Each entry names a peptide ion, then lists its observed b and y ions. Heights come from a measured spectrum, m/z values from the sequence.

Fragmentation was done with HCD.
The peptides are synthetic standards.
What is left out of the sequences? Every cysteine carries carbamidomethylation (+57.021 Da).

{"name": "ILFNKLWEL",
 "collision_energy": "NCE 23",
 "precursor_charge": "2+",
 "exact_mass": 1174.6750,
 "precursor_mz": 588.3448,
 "data": [[132.102, 0.12, "y1"], [227.175, 0.55, "b2"], [261.145, 0.08, "y2"], [374.244, 0.03, "b3"], [447.224, 0.05, "y3"], [475.261, 0.09, "y7 2+"], [522.797, 0.18, "b8 2+"], [531.803, 0.03, "y8 2+"], [560.308, 0.03, "y4"], [616.382, 0.04, "b5"], [688.403, 0.03, "y5"], [729.466, 0.07, "b6"], [802.446, 0.17, "y6"], [915.545, 0.19, "b7"], [949.514, 1.00, "y7"], [1044.588, 0.17, "b8"], [1062.598, 0.14, "y8"]]}

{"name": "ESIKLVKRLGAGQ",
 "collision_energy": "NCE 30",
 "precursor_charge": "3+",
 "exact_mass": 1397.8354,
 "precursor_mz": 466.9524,
 "data": [[147.076, 1.00, "y1"], [204.098, 0.17, "y2"], [217.082, 0.09, "b2"], [365.222, 0.03, "y7 2+"], [414.756, 0.03, "y8 2+"], [458.261, 0.02, "b4"], [471.298, 0.09, "y9 2+"], [534.350, 0.03, "b9 2+"], [535.346, 0.50, "y10 2+"], [562.861, 0.09, "b10 2+"], [571.345, 0.05, "b5"], [591.888, 0.20, "y11 2+"], [598.380, 0.14, "b11 2+"], [601.342, 0.08, "y6"], [626.890, 0.89, "b12 2+"], [635.404, 0.33, "y12 2+"], [670.413, 0.03, "b6"], [729.437, 0.08, "y7"], [828.505, 0.05, "y8"], [941.589, 0.05, "y9"]]}

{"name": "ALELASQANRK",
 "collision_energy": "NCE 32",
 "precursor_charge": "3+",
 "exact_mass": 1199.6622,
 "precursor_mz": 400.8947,
 "data": [[147.113, 0.04, "y1"], [185.128, 0.61, "b2"], [244.651, 0.02, "y4 2+"], [303.214, 0.06, "y2"], [308.680, 0.08, "y5 2+"], [314.171, 0.13, "b3"], [352.196, 0.46, "y6 2+"], [387.714, 0.49, "y7 2+"], [417.257, 0.22, "y3"], [427.255, 0.01, "b4"], [444.257, 0.31, "y8 2+"], [488.294, 0.73, "y4"], [508.778, 0.23, "y9 2+"], [565.320, 0.03, "y10 2+"], [616.353, 0.44, "y5"], [703.385, 1.00, "y6"], [774.422, 1.00, "y7"], [887.506, 0.10, "y8"], [1016.548, 0.01, "y9"]]}

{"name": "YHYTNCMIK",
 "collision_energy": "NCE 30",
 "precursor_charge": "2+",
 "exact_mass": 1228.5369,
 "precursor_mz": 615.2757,
 "data": [[147.113, 0.21, "y1"], [260.197, 0.10, "y2"], [301.130, 1.00, "b2"], [391.237, 0.03, "y3"], [420.161, 0.02, "b6 2+"], [464.193, 0.19, "b3"], [533.744, 0.62, "y8 2+"], [551.268, 0.05, "y4"], [565.241, 0.02, "b4"], [665.311, 0.07, "y5"], [679.283, 0.01, "b5"], [766.359, 0.29, "y6"], [839.314, 0.08, "b6"], [929.422, 0.96, "y7"], [970.355, 0.11, "b7"], [1066.481, 0.02, "y8"], [1083.439, 0.05, "b8"]]}

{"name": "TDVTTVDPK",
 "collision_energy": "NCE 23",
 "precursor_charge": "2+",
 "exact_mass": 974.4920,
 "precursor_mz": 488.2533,
 "data": [[147.113, 0.04, "y1"], [217.082, 0.81, "b2"], [244.166, 0.78, "y2"], [316.150, 0.30, "b3"], [359.193, 0.08, "y3"], [380.216, 0.07, "y7 2+"], [417.198, 0.18, "b4"], [437.729, 0.03, "y8 2+"], [458.261, 0.09, "y4"], [559.309, 0.39, "y5"], [660.356, 1.00, "y6"], [732.341, 0.12, "b7"], [759.425, 0.82, "y7"], [874.452, 0.12, "y8"]]}

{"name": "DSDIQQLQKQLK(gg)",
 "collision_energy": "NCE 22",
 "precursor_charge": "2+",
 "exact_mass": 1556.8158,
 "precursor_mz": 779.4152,
 "data": [[261.156, 1.00, "y1"], [318.093, 0.21, "b3"], [374.240, 0.40, "y2"], [431.177, 0.22, "b4"], [502.298, 0.09, "y3"], [559.236, 0.10, "b5"], [564.330, 0.11, "y8 2+"], [592.799, 0.08, "b10 2+"], [620.872, 0.12, "y9 2+"], [630.393, 0.29, "y4"], [649.341, 0.06, "b11 2+"], [678.386, 0.12, "y10 2+"], [687.294, 0.16, "b6"], [721.902, 0.14, "y11 2+"], [758.452, 0.33, "y5"], [800.378, 0.35, "b7"], [871.536, 0.23, "y6"], [928.437, 0.19, "b8"], [999.595, 0.26, "y7"], [1056.532, 0.06, "b9"], [1127.653, 0.19, "y8"], [1184.591, 0.27, "b10"], [1297.675, 0.82, "b11"]]}

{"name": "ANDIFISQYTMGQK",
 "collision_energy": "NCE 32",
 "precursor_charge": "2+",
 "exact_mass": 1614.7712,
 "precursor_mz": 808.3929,
 "data": [[147.113, 0.05, "y1"], [186.087, 0.21, "b2"], [275.171, 0.03, "y2"], [301.114, 1.00, "b3"], [332.193, 0.18, "y3"], [414.198, 0.12, "b4"], [463.233, 0.18, "y4"], [561.267, 0.09, "b5"], [564.281, 0.21, "y5"], [674.351, 0.01, "b6"], [727.344, 0.18, "y6"], [855.403, 0.08, "y7"], [942.435, 0.62, "y8"], [1055.519, 0.37, "y9"], [1202.587, 0.49, "y10"], [1315.672, 0.05, "y11"], [1430.698, 0.03, "y12"]]}

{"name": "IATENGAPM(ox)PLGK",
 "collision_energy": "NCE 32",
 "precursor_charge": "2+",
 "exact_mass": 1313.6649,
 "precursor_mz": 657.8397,
 "data": [[147.113, 0.04, "y1"], [185.128, 0.39, "b2"], [204.134, 0.27, "y2"], [286.176, 0.15, "b3"], [317.218, 0.03, "y3"], [329.683, 0.04, "y6 2+"], [414.271, 0.71, "y4"], [415.219, 0.02, "b4"], [529.262, 0.02, "b5"], [561.307, 0.04, "y5"], [565.779, 0.02, "y11 2+"], [586.283, 0.01, "b6"], [601.298, 0.01, "y12 2+"], [658.359, 1.00, "y6"], [729.396, 0.11, "y7"], [786.418, 0.26, "y8"], [900.461, 0.32, "y9"], [1029.503, 0.10, "y10"], [1130.551, 0.10, "y11"], [1201.588, 0.04, "y12"]]}